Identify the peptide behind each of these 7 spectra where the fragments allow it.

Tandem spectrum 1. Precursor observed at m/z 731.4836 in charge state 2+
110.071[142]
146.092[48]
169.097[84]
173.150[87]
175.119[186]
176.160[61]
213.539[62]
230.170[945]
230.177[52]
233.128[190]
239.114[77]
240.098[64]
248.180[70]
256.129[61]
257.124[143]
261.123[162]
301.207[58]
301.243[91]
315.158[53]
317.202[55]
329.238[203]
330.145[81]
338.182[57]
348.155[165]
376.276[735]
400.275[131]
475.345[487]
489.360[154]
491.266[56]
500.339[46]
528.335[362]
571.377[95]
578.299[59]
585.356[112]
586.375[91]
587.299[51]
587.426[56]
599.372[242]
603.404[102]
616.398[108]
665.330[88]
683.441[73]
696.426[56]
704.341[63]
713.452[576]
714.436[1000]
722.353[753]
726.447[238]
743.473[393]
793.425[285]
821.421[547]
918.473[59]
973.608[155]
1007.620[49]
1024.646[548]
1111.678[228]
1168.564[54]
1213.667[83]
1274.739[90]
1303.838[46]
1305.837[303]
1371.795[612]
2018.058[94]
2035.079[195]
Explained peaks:
y1 +K(tmt) 376.276
y2 +L 489.360
b1 +(tmt)-K(tmt) 587.426
b5 973.608
y3-H2O 586.375
cleaved tag 230.170
ID: (tmt)-K(tmt)AISDLK(tmt)
Match probability: 25%
Close rivals: (tmt)-K(tmt)GSIEIK(tmt) (confidence 20%); (tmt)-SK(tmt)PTTLK(tmt) (confidence 10%)
More than one peptide fits the precursor and some of the fragments.

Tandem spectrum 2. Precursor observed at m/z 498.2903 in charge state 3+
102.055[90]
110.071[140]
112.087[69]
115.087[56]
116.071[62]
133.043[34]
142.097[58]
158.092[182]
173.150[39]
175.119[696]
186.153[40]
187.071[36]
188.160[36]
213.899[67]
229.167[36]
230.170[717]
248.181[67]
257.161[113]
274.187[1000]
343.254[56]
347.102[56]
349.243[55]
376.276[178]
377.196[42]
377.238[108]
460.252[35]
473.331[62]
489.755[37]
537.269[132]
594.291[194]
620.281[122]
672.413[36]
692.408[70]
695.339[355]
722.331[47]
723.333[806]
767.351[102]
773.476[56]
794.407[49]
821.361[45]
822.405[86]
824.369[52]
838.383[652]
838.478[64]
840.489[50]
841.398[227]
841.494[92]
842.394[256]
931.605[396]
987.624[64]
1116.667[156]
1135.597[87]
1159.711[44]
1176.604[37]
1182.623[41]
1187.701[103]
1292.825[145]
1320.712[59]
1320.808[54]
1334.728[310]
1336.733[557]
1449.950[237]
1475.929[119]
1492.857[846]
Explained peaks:
y1 +K(tmt) 376.276
y3 +C(cam)R 692.408
b1 +(tmt)-I 343.254
b4 +ISE 672.413
precursor 1492.857
immonium E 102.055
immonium R-NH3 112.087
immonium C(cam) 133.043
cleaved tag 230.170
ID: (tmt)-IISEEC(cam)RK(tmt)
Match probability: 90%
Modifications: a TMT 6/10/11-plex tag on the N-terminus, carbamidomethylation on C6 and a TMT 6/10/11-plex tag on K8; Molecular formula: C58[13C]8H115N15[15N]2O19S; Theoretical neutral mass: 1491.8485 Da; Share of listed intensity explained: 19%

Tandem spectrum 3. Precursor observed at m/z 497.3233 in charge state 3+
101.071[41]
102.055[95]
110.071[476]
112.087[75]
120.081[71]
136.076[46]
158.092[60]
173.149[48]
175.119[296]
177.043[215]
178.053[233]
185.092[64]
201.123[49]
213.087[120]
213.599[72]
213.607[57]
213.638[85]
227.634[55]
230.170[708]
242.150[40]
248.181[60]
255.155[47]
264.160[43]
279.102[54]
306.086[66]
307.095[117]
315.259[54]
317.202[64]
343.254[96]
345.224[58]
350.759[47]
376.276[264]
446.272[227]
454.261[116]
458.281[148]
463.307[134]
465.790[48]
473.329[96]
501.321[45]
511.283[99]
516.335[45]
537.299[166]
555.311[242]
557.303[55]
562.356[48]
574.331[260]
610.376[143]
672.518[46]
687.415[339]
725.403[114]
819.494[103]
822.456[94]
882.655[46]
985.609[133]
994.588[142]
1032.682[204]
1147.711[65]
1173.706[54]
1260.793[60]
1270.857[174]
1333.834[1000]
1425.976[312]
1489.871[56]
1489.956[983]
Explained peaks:
y1 +K(tmt) 376.276
y5 1032.682
y6 +D 1147.711
b1 +(tmt)-I 343.254
b2 +D 458.281
a1 315.259
precursor 1489.956
immonium E 102.055
cleaved tag 230.170
ID: (tmt)-IDIEK(tmt)GK(tmt)
Match probability: 60%
Close rivals: (tmt)-LDLEK(tmt)GK(tmt) (confidence 20%)
Mass alone cannot separate the I and L versions.

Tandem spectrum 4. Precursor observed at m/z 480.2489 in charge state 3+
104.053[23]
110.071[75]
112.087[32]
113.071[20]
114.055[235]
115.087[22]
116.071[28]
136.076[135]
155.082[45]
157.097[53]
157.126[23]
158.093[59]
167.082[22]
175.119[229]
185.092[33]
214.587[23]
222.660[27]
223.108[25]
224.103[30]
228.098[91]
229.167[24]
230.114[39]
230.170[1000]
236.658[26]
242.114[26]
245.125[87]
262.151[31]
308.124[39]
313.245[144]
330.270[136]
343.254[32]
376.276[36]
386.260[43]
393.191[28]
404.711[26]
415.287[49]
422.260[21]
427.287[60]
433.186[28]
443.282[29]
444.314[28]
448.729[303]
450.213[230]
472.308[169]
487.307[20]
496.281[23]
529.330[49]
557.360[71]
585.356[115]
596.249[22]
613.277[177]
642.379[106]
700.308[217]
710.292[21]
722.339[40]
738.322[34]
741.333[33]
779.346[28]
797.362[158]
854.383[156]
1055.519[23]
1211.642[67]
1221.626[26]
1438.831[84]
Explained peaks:
y1 +R 175.119
y2 +S 262.151
y3 +M 393.191
y4 +G 450.213
y5 +Y 613.277
y6 +S 700.308
y7 +P 797.362
y8 +G 854.383
y9 +K(tmt) 1211.642
b1 +(ac)-A 114.055
b2 +N 228.098
b3 +K(tmt) 585.356
b4 +G 642.379
y1-NH3 158.093
y2-NH3 245.125
y4-NH3 433.186
y5-NH3 596.249
y7-H2O 779.346
a3 557.360
internal-GP 155.082
internal-PS-CO 157.097
internal-PS-H2O 167.082
internal-PS 185.092
internal-GPS-H2O 224.103
internal-GPS 242.114
internal-SYG 308.124
internal-K(tmt)G 415.287
internal-NK(tmt)-CO 444.314
internal-NK(tmt) 472.308
internal-NK(tmt)G 529.330
immonium M 104.053
immonium R-NH3 112.087
immonium Y 136.076
cleaved tag 230.170
ID: (ac)-ANK(tmt)GPSYGMSR
Match probability: 99%
Modifications: acetylation on the N-terminus and a TMT 6/10/11-plex tag on K3; Molecular formula: C58[13C]4H100N17[15N]O19S; Theoretical neutral mass: 1437.7237 Da; Share of listed intensity explained: 72%

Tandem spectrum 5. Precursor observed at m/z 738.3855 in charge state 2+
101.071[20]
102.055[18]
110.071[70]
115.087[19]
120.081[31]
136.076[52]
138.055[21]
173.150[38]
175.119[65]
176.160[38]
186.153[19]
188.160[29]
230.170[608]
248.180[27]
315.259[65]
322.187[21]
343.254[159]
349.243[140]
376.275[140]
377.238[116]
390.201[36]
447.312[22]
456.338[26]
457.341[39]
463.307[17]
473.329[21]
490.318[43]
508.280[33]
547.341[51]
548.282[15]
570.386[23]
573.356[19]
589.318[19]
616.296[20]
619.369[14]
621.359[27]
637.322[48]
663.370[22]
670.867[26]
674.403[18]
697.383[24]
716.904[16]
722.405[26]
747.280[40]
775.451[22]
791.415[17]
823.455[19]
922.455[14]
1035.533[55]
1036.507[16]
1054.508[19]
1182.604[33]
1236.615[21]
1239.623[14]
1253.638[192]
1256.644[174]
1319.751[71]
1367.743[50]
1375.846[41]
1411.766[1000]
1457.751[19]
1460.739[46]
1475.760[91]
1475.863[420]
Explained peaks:
y1 +K(tmt) 376.275
y2 +N 490.318
y3 +M 621.359
y4 +T 722.405
y5 +T 823.455
b1 +(tmt)-F 377.238
y7-CH4SO 1035.533
b3-CH4SO 589.318
b5-CH4SO 791.415
b6-CH4SO 922.455
a1 349.243
precursor 1475.760
immonium E 102.055
immonium F 120.081
cleaved tag 230.170
ID: (tmt)-FM(ox)ETTMNK(tmt)
Match probability: 85%
Close rivals: (tmt)-FMETTM(ox)NK(tmt) (confidence 5%)
The fragments leave the site open.
Modifications: a TMT 6/10/11-plex tag on the N-terminus, oxidation on M2 and a TMT 6/10/11-plex tag on K8; Molecular formula: C58[13C]8H108N12[15N]2O19S2; Theoretical neutral mass: 1474.7566 Da; Share of listed intensity explained: 29%

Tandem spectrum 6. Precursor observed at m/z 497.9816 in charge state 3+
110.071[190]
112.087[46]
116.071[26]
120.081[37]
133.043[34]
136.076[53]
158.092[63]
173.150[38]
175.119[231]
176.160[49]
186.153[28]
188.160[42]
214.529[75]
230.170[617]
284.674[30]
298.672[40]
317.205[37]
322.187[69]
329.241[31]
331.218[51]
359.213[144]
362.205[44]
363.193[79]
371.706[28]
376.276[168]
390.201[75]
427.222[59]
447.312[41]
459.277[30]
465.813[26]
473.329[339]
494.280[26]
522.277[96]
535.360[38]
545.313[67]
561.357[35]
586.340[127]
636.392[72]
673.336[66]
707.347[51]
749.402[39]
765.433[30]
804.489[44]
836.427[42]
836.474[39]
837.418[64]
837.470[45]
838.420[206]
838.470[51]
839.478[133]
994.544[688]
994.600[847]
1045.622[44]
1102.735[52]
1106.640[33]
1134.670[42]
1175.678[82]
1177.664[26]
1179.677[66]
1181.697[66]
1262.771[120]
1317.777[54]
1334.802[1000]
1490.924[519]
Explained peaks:
y1 +K(tmt) 376.276
y2 +A 447.312
y3 +N 561.357
y6 +LK(tmt)A 1102.735
b1 +(tmt)-C(cam) 390.201
b5 1045.622
a1 362.205
immonium C(cam) 133.043
cleaved tag 230.170
ID: (tmt)-C(cam)LK(tmt)ANAK(tmt)
Match probability: 90%
Modifications: a TMT 6/10/11-plex tag on the N-terminus, carbamidomethylation on C1, a TMT 6/10/11-plex tag on K3 and a TMT 6/10/11-plex tag on K7; Molecular formula: C57[13C]12H121N14[15N]3O16S; Theoretical neutral mass: 1490.9212 Da; Share of listed intensity explained: 14%

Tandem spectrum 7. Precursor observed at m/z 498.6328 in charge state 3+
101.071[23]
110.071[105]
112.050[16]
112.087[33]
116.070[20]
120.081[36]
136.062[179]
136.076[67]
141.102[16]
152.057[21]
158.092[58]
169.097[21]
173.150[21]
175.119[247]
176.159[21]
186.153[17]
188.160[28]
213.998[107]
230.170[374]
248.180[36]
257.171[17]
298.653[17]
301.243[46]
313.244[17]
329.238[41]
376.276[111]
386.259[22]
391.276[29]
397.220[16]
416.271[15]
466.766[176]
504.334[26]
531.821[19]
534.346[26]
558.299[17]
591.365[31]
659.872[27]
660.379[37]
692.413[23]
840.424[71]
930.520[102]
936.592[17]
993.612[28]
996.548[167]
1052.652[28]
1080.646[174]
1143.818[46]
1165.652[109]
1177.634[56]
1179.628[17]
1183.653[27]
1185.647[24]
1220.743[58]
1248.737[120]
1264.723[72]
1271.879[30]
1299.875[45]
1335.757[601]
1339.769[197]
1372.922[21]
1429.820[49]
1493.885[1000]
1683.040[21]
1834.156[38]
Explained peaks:
y1 +R 175.119
y6 558.299
y9 +SYK(tmt) 1165.652
b1 +(tmt)-V 329.238
b2 +S 416.271
b4 +YK(tmt) 936.592
b5 +G 993.612
b6 +S 1080.646
b8 +PA 1248.737
y1-NH3 158.092
y4-NH3 397.220
b6-H2O++ 531.821
a1 301.243
a6 1052.652
a8 1220.743
precursor 1493.885
immonium R-NH3 112.087
immonium Y 136.076
cleaved tag 230.170
ID: (tmt)-VSYK(tmt)GSPAAR
Match probability: 99%
Modifications: a TMT 6/10/11-plex tag on the N-terminus and a TMT 6/10/11-plex tag on K4; Molecular formula: C61[13C]8H114N16[15N]2O18; Theoretical neutral mass: 1492.8768 Da; Share of listed intensity explained: 47%

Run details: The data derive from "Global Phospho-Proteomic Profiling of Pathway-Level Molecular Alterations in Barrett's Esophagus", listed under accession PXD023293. Species: Homo sapiens. The proteins were cleaved with trypsin. Which instrument? Q Exactive HF-X. Where isotope peaks gave a fragment's charge, it was converted to its singly charged m/z.